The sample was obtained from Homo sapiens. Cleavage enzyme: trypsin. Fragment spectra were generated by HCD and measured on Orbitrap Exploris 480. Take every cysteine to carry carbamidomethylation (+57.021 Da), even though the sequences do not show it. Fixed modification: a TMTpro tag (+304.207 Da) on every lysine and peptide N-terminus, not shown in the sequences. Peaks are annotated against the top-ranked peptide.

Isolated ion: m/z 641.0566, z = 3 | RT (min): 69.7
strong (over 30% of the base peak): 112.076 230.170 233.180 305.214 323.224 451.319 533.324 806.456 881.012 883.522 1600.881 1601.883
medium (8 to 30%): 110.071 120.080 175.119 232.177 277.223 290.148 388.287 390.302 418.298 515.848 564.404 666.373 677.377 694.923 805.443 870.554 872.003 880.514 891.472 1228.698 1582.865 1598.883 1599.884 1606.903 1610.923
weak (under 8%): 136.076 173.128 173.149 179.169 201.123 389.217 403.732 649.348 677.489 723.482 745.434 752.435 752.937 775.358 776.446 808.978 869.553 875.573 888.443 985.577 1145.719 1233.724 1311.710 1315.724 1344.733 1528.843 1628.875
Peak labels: y1 +K at 451.32, y3++ +FK at 515.85, y4 +D at 1145.72, y7++ +GSV at 694.92, y8++ +D at 752.44, b1 +L at 418.30, b2 +D at 533.32, b4 +GS at 677.38, b5 +V at 776.45, b6 +D at 891.47, a1 at 390.30, imm. F at 120.08, whole tag at 305.21, y8++ isotope at 752.94
Candidate: LDGSVDFKK, very strong, 99%
Theoretical neutral mass: 1920.1502 Da
Precursor mass error: -1.2 ppm
Share of listed intensity explained: 23%
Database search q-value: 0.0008
Source protein: Fibrinogen gamma chain (FGG, P02679)
Observed mass: 1920.148 Da